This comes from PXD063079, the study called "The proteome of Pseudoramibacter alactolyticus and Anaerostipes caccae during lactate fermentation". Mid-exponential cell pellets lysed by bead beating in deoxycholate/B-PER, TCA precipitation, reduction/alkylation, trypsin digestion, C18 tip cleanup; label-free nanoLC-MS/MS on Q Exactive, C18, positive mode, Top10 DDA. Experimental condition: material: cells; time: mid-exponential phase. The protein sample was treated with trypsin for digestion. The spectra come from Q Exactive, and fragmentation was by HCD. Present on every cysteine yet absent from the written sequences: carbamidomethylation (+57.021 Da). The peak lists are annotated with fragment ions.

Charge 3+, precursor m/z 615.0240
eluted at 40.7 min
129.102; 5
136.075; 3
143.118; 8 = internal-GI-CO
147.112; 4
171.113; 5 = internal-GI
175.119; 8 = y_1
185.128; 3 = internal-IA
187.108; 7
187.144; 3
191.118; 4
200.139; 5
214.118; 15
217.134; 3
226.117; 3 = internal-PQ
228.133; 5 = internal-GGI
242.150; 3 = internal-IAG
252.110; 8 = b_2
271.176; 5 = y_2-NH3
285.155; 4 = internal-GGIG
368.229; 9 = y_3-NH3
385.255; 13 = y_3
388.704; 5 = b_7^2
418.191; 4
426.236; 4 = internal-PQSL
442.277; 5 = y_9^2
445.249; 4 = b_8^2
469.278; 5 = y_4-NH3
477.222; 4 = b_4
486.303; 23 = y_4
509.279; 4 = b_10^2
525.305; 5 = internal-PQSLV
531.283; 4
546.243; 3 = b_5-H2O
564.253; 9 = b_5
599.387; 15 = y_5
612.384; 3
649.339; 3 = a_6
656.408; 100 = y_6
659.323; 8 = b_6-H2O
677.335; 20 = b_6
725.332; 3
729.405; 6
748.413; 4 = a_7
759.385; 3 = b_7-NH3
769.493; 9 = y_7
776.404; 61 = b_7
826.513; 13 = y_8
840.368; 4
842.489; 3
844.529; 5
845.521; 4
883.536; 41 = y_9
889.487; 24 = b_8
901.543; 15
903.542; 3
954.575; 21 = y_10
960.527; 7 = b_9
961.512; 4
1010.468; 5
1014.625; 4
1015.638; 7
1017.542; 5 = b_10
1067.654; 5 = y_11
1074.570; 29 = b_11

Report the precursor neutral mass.
1842.050 Da, calculated as (m/z − 1.00728) × 3.

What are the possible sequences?
NHPQSLVIAGGIGITPIR, very high

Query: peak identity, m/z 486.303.
What appears at m/z 486.303 is y_4, namely the last 4 residues (TPIR), charge 1+.

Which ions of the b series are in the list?
b2, b4, b5, b6, b7, b8, b9, b10 and b11.

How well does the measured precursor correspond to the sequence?
Calculated m/z 615.0231 implies an error of +1.4 ppm.

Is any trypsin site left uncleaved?
No.